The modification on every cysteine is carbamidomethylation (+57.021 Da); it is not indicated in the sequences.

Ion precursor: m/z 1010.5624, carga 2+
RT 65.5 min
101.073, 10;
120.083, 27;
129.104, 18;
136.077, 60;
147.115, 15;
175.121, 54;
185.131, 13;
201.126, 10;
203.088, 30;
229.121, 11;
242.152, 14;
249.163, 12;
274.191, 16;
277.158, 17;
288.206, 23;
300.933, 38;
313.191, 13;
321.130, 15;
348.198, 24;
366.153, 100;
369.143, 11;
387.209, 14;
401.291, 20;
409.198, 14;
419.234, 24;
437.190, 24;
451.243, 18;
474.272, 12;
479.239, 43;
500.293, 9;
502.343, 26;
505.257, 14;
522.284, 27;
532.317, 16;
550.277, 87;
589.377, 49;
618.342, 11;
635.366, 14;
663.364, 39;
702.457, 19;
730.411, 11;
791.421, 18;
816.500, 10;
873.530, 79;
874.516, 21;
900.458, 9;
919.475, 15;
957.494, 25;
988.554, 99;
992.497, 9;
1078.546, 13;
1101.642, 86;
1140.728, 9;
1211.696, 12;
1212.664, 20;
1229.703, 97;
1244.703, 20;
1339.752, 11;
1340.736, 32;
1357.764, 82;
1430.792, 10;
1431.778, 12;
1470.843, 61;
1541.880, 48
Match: AMYLALQQLDGNLSTLIR (99%)
Mods: none
Elemental formula: C89H150N24O27S
Mass error: +13.8 ppm
Intensity explained: 77%
Bonds covered: 16 of 17
Protein match: tRNA modification GTPase MnmE (mnmE, A0AAW9K8V3)
Residues: 147-164
Observed mass: 2019.110 Da
Ions assigned:
- immonium Q, 101.073
- immonium Y, 136.077
- y1+, 175.121
- LA internal, 185.131
- LS internal, 201.126
- b2+, 203.088
- LD internal, 229.121
- LQ internal, 242.152
- YL-CO internal, 249.163
- YL internal, 277.158
- y2+, 288.206
- ALQ internal, 313.191
- YLA internal, 348.198
- b3+, 366.153
- y3+, 401.291
- a4+, 451.243
- b4+, 479.239
- y4+, 502.343
- a5+, 522.284
- b5+, 550.277
- y5+, 589.377
- a6+, 635.366
- b6+, 663.364
- y6+, 702.457
- b7+, 791.421
- y7+, 816.500
- y8+, 873.530
- b8+, 919.475
- y9+, 988.554
- y10+, 1101.642
- y11-H2O+, 1211.696
- y11-NH3+, 1212.664
- y11+, 1229.703
- y12-H2O+, 1339.752
- y12-NH3+, 1340.736
- y12+, 1357.764
- y13+, 1470.843
- y14+, 1541.880

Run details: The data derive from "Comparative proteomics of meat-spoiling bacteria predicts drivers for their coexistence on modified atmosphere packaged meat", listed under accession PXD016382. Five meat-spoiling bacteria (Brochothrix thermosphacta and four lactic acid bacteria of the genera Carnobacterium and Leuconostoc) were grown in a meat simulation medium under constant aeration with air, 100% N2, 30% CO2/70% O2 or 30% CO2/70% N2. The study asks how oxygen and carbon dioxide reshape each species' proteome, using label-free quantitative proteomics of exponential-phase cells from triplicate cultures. Sample conditions: material: bacterial cells; medium: meat simulation medium; time: exponential growth phase. The protease here was trypsin. These are HCD spectra acquired on Q Exactive HF-X.